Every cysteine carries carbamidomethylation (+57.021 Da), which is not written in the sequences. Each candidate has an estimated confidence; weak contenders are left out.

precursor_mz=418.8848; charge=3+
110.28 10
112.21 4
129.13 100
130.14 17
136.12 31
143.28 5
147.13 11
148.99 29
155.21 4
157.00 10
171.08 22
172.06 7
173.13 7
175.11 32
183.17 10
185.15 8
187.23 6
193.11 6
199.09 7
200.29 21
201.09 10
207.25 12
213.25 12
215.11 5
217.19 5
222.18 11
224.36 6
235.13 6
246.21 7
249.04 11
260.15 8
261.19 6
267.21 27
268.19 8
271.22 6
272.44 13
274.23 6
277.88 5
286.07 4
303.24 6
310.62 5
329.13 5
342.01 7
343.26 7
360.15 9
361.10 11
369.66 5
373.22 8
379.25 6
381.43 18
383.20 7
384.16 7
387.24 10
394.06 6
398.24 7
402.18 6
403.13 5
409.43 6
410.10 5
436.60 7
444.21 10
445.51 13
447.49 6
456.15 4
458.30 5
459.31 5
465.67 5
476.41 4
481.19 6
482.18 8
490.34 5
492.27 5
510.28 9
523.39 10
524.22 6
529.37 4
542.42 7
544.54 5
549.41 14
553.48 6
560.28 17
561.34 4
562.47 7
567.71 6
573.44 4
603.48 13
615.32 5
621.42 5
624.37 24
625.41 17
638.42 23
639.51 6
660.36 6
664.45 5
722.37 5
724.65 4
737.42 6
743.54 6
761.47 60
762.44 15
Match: MYAKPDSTTLK - firm
Formula: C55H91N13O18S | Theoretical neutral mass: 1253.6326 Da | Precursor error: -0.0 ppm | Cleavages seen: 7 of 10 | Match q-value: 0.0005 | Observed mass: 1253.633 Da | Residues whose order the peaks leave open: M1-A3, S7-T8
Fragment assignments: {"y1-H2O": 129.13, "immonium Y": 136.12, "y1": 147.13, "y2": 260.15, "a2": 267.21, "y3": 361.10, "y7 2+": 381.43, "y8 2+": 445.51, "y5": 549.41, "y6": 664.45, "y7": 761.47, "y7 iso1": 762.44}

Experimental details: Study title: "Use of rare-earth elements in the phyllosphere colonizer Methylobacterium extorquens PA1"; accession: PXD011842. The sample was sourced from Methylorubrum extorquens PA1. Recorded for this sample: strain: PA1; material: bacterial cells. Digest: trypsin. Mass spectrometer: Orbitrap Fusion. Fragmentation method: HCD. Fragment masses are of low resolution, good to about 0.5 m/z.